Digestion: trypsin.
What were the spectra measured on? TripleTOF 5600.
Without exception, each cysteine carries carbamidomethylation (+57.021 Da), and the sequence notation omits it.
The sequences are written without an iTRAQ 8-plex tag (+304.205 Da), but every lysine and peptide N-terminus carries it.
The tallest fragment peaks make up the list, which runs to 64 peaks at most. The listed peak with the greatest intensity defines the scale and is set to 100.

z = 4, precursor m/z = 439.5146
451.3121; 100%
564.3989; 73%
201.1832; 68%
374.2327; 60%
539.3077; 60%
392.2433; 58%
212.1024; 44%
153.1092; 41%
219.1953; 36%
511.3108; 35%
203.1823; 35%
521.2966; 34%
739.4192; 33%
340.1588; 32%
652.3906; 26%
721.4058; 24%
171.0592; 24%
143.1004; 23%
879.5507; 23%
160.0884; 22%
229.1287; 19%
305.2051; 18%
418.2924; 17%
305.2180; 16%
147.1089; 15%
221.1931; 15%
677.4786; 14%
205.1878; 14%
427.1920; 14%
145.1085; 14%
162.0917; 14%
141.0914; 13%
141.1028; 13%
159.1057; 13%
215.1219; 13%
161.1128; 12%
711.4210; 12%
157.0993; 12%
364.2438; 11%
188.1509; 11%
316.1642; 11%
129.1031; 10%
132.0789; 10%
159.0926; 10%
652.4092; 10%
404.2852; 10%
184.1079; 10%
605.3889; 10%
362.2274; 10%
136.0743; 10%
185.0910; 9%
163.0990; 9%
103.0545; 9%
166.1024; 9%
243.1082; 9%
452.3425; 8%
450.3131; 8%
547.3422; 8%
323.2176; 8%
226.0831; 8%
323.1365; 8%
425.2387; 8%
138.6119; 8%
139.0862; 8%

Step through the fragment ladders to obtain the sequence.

Precursor (4+) at m/z 439.5146: neutral mass 1754.029 Da.

y ions read from the C-terminal end; the starting point is water plus a proton (19.018):
y1 451.3121: +432.2943 = K(+304.21)
y2 564.3989: +113.0868 = L/I
y3 677.4786: +113.0797 = L/I
The whole peptide (MH+) lies 1077.56 above the last y ion, matching a gap, not read here

Reading the b ions from the N-terminus, with a proton (1.007) as the start:
b1 392.2433: +391.2360 = S with the terminal +304.21
b2 539.3077: +147.0644 = F
b3 652.3906: +113.0829 = L/I
b4 739.4192: +87.0286 = S

b 739.4192 plus y 677.4786 differs from the neutral mass plus two protons by 339.15 = a gap, not read here

Reading, N- to C-terminus: SFLS[339.15]LLK (unresolved stretches are given as masses). L is written for L/I.

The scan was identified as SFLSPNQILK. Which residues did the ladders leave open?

339.15: PNQ, 339.154 by calculation
Total: 1754.055 Da calculated, 1754.029 Da from the precursor.

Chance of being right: 99%
Peak labels:
ion	m/z
int PNQ	340.1588
a1	364.2438
b1	392.2433
int SPNQ	427.1920
y1	451.3121
a2	511.3108
b2-H2O	521.2966
b2	539.3077
y2	564.3989
b3	652.3906
y3	677.4786
b4-H2O	721.4058
b4	739.4192